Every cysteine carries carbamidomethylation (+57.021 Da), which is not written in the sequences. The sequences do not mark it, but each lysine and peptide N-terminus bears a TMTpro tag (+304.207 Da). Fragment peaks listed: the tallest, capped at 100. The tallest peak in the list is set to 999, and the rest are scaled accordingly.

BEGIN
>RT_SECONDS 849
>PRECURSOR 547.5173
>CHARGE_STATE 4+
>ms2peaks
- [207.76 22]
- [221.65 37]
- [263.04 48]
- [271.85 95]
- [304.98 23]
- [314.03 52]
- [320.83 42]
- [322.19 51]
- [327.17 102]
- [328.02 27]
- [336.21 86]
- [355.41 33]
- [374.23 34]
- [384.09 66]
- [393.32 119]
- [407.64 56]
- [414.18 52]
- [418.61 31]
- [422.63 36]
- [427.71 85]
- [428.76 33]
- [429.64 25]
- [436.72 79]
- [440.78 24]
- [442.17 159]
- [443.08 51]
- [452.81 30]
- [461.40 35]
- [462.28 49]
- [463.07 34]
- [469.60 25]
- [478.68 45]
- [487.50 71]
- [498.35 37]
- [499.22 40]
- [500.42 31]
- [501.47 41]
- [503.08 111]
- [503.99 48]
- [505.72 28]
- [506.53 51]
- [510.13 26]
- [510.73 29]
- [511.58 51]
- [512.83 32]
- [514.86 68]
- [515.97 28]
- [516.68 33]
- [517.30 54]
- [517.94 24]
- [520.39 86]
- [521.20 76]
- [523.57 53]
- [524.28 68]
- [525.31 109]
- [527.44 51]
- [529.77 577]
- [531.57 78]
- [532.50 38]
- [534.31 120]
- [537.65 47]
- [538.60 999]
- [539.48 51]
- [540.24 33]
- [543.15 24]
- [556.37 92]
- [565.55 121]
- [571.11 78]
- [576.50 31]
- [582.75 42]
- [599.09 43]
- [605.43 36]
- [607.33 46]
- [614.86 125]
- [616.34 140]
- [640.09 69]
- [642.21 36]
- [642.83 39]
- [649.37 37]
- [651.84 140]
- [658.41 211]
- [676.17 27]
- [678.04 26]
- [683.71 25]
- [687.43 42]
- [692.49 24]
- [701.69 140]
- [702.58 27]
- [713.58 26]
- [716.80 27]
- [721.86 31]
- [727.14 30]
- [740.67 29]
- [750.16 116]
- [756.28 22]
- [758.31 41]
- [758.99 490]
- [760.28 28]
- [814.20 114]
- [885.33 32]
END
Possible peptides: {"HTQNSSSGQAASSHEQAR": "99%"}
Mods: only the fixed ones
Formula: C80[13C]7H140N30[15N]2O34
Mass error: +0.7 ppm
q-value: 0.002
Taxon: Homo sapiens
Assignments:
| m/z | ion |
|---|---|
| 336.21 | b3^2 |
| 393.32 | b4^2 |
| 442.17 | b1 |
| 443.08 | b1+i |
| 503.08 | y4 |
| 503.99 | y4+i |
| 525.31 | b2-H2O |
| 614.86 | y12^2 |
| 616.34 | b9^2 |
| 640.09 | y5 |
| 651.84 | b10^2 |
| 658.41 | y13^2 |
| 701.69 | y14^2 |
| 727.14 | y6 |
| 758.99 | y15^2 |
| 814.20 | y7 |
| 885.33 | y8 |

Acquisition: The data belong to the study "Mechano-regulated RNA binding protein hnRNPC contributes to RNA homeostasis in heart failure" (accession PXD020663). The sample derives from Homo sapiens. Cleaved with trypsin. Tandem mass spectra were obtained on Orbitrap Fusion Lumos by means of CID fragmentation. MS2 resolution: low (0.5 m/z tolerance).